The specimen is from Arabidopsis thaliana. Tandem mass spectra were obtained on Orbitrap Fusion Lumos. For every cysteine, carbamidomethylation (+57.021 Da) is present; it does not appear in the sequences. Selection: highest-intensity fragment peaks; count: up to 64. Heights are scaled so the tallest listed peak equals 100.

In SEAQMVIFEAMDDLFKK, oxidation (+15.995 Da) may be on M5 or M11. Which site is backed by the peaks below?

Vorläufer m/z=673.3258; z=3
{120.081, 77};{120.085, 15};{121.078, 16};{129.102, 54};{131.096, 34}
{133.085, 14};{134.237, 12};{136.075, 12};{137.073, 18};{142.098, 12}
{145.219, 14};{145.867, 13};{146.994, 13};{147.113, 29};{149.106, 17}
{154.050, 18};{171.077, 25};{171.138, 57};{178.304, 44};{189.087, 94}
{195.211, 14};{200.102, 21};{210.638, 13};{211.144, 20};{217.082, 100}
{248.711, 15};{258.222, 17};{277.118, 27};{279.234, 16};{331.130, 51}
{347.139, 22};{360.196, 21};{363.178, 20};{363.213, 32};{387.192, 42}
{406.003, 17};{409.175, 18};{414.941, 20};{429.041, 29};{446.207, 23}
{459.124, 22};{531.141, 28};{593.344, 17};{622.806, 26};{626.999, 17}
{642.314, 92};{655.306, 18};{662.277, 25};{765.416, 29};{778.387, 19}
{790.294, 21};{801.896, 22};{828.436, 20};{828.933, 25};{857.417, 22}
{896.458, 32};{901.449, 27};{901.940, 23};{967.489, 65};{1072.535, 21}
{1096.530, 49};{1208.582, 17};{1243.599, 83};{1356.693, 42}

site: M5 | peptide: SEAQM(ox)VIFEAMDDLFKK. The ions y8 at 967.489, y9 at 1096.530 and y10 at 1243.599 fit M5 and not M11.

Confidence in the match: 99%
Fragment matches: 120.081 [immonium F], 129.102 [y1-H2O], 147.113 [y1], 189.087 [a2], 217.082 [b2], 347.139 [internal-AQM(ox)], 360.196 [internal-M(ox)VI], 446.207 [internal-AQM(ox)V], 662.277 [b6], 765.416 [y6], 801.896 [y13++], 857.417 [y14-NH3++], 896.458 [y7], 901.449 [y15++], 901.940 [y15++ M+1], 967.489 [y8], 1096.530 [y9], 1243.599 [y10], 1356.693 [y11]